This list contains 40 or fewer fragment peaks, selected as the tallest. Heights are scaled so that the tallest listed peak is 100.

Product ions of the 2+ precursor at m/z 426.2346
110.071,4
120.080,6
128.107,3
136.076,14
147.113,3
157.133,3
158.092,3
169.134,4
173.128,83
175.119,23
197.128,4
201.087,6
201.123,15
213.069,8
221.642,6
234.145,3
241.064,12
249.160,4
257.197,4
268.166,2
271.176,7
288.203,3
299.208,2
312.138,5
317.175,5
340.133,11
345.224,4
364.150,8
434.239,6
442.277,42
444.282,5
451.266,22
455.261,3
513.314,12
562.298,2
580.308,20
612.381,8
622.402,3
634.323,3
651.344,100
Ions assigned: imm(Y) = 136.076, y1-NH3 = 158.092, a2 = 173.128, y1 = 175.119, int. AE = 201.087, b2 = 201.123, y2-NH3 = 271.176, y2 = 288.203, y5-H2O 2+ = 317.175, int. AEY = 364.150, y3-NH3 = 434.239, y3 = 451.266, y4-H2O = 562.298, y4 = 580.308, y5-NH3 = 634.323, y5 = 651.344
First choice: SLAEYLR
Est. probability: 99%
Share of listed intensity explained: 67% | Cleavages seen: 5 of 6 | Measured neutral mass: 850.455 Da

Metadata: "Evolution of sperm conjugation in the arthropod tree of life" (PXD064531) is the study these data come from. Recorded for this sample: organism: Cuerna striata; material: spermatostyles (pooled from several males); extract: SDS-PAGE gel slice, in-gel tryptic digest; fraction: gel slice 3. Digestion protease: trypsin. The measurements were made on Orbitrap Fusion Lumos.